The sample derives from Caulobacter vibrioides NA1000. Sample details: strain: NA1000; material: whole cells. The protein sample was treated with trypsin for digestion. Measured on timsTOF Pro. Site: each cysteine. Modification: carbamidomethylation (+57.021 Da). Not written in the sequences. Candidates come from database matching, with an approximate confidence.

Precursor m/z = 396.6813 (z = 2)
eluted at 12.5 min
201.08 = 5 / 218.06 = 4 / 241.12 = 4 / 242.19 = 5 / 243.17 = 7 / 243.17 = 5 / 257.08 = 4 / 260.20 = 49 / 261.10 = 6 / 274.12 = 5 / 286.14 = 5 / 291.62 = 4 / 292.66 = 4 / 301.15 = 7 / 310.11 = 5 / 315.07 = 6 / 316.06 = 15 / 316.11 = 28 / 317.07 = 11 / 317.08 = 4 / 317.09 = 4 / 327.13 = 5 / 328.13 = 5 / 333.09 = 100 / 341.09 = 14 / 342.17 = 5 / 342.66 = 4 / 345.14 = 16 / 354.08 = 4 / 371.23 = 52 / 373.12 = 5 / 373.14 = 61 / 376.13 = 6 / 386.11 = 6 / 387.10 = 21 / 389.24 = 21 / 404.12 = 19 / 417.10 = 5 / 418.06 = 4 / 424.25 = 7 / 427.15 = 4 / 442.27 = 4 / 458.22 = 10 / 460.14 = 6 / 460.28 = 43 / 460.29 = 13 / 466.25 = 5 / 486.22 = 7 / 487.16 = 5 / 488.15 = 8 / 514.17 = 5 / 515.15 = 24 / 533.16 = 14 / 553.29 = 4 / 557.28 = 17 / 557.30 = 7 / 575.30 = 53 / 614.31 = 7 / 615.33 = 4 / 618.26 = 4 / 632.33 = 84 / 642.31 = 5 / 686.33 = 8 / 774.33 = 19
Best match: CGDAEIK
Confidence in the match: near certain
Modifications: only the fixed ones
Elemental formula: C31H53N9O13S
Calculated monoisotopic mass: 791.3484 Da
Precursor mass error: -0.4 ppm
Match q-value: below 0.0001
Protein's organism: Caulobacter vibrioides
Measured neutral mass: 791.348 Da
Stretches of unproven order: I6-K7
Ions assigned: b2 at 218.06, y2-H2O at 242.19, y2 at 260.20, b3-H2O at 315.07, DAE internal at 316.11, b3 at 333.09, y3-H2O at 371.23, GDAE internal at 373.14, a4 at 376.13, b4-H2O at 386.11, y3 at 389.24, b4 at 404.12, y4-H2O at 442.27, y4 at 460.28, b5-H2O at 515.15, b5 at 533.16, y5 at 575.30, y6-H2O at 614.31, y6 at 632.33